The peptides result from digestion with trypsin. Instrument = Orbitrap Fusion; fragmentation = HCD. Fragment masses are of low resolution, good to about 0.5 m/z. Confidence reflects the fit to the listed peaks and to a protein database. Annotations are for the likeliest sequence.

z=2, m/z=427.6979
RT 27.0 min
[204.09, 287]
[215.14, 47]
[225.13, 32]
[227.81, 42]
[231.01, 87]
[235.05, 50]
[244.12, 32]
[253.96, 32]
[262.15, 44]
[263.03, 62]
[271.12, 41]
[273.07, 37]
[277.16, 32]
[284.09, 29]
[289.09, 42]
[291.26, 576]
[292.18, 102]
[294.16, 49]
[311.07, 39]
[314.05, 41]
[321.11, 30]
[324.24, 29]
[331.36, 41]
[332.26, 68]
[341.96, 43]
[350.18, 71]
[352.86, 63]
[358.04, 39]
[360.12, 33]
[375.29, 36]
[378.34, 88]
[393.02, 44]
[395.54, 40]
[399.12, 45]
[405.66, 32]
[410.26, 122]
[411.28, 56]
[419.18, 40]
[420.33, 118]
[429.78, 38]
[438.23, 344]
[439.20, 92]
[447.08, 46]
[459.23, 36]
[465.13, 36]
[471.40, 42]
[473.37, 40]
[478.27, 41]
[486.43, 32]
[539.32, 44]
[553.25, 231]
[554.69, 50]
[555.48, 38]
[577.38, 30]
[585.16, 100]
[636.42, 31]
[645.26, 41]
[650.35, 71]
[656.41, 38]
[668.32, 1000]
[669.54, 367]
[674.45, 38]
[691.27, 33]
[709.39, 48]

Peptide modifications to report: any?
Nope.

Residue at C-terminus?
Lysine [K].

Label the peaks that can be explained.
m/z 204.09: y2
m/z 291.26: y3
m/z 438.23: y4
m/z 553.25: y5
m/z 668.32: y6
m/z 284.09: b3-H2O
m/z 399.12: b4-H2O
m/z 439.20: y4 13C

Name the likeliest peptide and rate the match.
SVDDFSGK (prob. 99%)

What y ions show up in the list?
y2, y3, y4, y5 and y6.

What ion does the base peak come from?
Peak m/z 668.32 -> y6: the last 6 residues (DDFSGK), charge 1+.

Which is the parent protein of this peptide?
(thale cress) hypothetical protein (AT9943_LOCUS18664, A0A7G2F6T4), residues 196 to 203; the same sequence is also encoded elsewhere (other genes: 4).

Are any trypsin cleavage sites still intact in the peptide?
None.